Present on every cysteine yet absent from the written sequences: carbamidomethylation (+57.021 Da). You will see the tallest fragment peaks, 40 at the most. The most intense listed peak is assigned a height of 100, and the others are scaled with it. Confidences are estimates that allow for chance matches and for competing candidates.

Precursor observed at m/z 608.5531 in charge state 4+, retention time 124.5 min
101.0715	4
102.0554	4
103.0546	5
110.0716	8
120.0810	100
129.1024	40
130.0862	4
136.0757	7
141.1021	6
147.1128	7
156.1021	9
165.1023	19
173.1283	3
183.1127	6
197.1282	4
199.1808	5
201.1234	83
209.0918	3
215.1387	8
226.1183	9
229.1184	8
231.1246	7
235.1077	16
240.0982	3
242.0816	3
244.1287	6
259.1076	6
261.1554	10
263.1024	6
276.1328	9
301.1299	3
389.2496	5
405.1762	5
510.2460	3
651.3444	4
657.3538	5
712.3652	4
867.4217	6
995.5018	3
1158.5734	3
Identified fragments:
m/z 147.1128: y1
m/z 261.1554: y2
m/z 389.2496: y3
m/z 651.3444: y5
m/z 867.4217: y7
m/z 995.5018: y8
m/z 1158.5734: y9
m/z 712.3652: y11^2
m/z 229.1184: b2
m/z 129.1024: y1-H2O
m/z 130.0862: y1-NH3
m/z 244.1287: y2-NH3
m/z 201.1234: a2
m/z 235.1077: internal FD-CO
m/z 263.1024: internal FD
m/z 276.1328: internal FQ
m/z 301.1299: internal HY
m/z 405.1762: internal FQE
m/z 101.0715: Imm-Q
m/z 102.0554: Imm-E
m/z 110.0716: Imm-H
m/z 120.0810: Imm-F
m/z 136.0757: Imm-Y
Shortlist:
1) DIFQEIFDKHYKTDFDKNK [99%]
Mods: none | Formula: C112H163N27O34 | Matched intensity: 77% | Bonds covered: 9 of 18 | From protein: Isocitrate dehydrogenase [NADP], mitochondrial (IDH2, P48735) | Protein positions: 264-282 | Measured neutral mass: 2430.183 Da | Residues whose order the peaks leave open: D1-I2, F3-D8, K9-H10, T13-D14, F15-D16

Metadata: The sample material stems from Homo sapiens. Recorded for this sample: strain: ZR-75-1; material: cultured breast cancer cells; health: breast carcinoma cell line; method: label-free LC-MS/MS, Q Exactive. The peptides come from proteins digested with trypsin. Fragmentation technique: HCD.